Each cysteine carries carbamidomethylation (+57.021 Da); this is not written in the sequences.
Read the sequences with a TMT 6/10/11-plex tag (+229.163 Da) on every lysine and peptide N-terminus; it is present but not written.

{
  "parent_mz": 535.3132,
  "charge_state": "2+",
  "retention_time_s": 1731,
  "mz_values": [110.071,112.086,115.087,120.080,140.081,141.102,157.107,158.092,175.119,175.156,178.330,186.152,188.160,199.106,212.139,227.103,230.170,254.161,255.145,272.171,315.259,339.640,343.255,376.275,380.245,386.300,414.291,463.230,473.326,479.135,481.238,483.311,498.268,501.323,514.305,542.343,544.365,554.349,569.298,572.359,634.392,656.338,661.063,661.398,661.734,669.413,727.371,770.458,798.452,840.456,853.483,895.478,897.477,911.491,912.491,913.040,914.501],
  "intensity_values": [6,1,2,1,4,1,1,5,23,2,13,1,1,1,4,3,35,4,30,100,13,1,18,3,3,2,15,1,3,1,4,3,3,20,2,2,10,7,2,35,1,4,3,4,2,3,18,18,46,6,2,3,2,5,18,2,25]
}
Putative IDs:
1. IASAPEPR (confidence 99%)
PTMs: only the fixed ones
Formula: C44[13C]4H81N12[15N]O14
Monoisotopic mass: 1068.6130 Da
Intensity explained: 77%
Bonds covered: 7 of 7
Taxon: Homo sapiens
Neutral mass: 1068.612 Da
Order not fixed by the main ion series: none
Peak labels: immonium R-NH3 = 112.086; y1-H2O = 157.107; y1-NH3 = 158.092; y1 = 175.119; PE-CO internal = 199.106; PE internal = 227.103; tag ion = 230.170; y2-H2O = 254.161; y2-NH3 = 255.145; y2 = 272.171; a1 = 315.259; b1 = 343.255; a2 = 386.300; b2 = 414.291; a3 = 473.326; y4-NH3 = 481.238; b3-H2O = 483.311; y4 = 498.268; b3 = 501.323; a4 = 544.365; b4-H2O = 554.349; y5 = 569.298; b4 = 572.359; y6 = 656.338; b5 = 669.413; y7 = 727.371; a6 = 770.458; b6 = 798.452

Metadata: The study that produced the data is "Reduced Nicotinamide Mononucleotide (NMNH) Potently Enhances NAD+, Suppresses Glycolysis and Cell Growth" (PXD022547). The analysed material came from Homo sapiens. Experimental condition: material: cultured cells. Peptides were produced with trypsin as the protease. Precursors were fragmented using HCD; instrument: Orbitrap Fusion Lumos.